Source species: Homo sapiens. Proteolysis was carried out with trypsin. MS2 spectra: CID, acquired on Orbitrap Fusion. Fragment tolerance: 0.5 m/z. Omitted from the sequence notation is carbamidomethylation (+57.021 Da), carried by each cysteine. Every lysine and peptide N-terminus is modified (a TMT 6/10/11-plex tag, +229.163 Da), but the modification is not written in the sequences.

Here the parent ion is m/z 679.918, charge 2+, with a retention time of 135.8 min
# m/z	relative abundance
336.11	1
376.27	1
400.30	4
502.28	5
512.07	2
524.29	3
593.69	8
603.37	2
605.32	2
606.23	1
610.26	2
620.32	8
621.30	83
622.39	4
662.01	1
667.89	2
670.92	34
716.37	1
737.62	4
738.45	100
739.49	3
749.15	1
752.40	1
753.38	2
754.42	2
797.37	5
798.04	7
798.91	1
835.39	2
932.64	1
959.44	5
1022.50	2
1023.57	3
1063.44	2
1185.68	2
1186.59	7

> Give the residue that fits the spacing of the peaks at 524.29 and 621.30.
The residue mass of proline (P) is 97.05, which matches the gap of 97.01.

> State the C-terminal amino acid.
That is threonine (T).

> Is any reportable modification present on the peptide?
No, none.

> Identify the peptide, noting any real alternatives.
AVPLQPPPPLT
Confidence in the match: confident

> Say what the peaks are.
b2 400.30; y5 524.29; y6-H2O 603.37; b10++ 620.32; y6 621.30; y6 isotope 622.39; prec-H2O++ 670.92; b5 738.45; b5 isotope 739.49; b6 835.39; b7 932.64; y9 959.44

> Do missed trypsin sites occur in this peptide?
Count: 0.